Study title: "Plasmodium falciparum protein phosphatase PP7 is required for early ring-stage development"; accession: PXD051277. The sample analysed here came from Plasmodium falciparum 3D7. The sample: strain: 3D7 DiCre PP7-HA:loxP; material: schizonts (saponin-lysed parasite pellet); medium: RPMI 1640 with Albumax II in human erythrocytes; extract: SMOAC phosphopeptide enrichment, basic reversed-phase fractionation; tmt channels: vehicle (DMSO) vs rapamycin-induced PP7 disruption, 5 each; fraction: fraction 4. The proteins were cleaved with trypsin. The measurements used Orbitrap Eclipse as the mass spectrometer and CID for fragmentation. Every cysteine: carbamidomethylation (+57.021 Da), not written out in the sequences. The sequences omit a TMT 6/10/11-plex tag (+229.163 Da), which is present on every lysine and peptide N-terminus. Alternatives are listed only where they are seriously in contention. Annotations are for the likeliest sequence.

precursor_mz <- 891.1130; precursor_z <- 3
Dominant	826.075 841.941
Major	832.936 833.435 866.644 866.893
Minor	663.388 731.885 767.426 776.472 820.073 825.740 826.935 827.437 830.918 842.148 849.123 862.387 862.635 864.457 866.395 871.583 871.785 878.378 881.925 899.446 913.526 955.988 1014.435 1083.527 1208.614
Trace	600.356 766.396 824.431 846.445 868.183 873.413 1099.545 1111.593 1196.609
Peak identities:
m/z 663.388: y4
m/z 830.918: b10-H3PO4(2+)
m/z 899.446: b11-H3PO4(2+)
m/z 913.526: y6
m/z 955.988: b12-H3PO4(2+)
m/z 878.378: b5
m/z 776.472: y5
m/z 731.885: b8(2+)
m/z 1099.545: b15-H3PO4(2+)
m/z 766.396: b9-H3PO4(2+)
m/z 1111.593: y8-H3PO4
Peptide: TCEEEINKS(ph)EHIGTEK (prob. 90%)
Formula: C101[13C]12H187N25[15N]3O41PS
Theoretical neutral mass: 2670.3180 Da
Matched intensity: 14%
Bonds covered: 5 of 15
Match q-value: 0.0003
Protein: DnaJ protein, putative (PF3D7_1136800, Q8IHZ6)
Residues: 49-64
Taxon: Plasmodium falciparum
Stretches of unproven order: T1-E5, I6-K8, S9-E10, G13-K16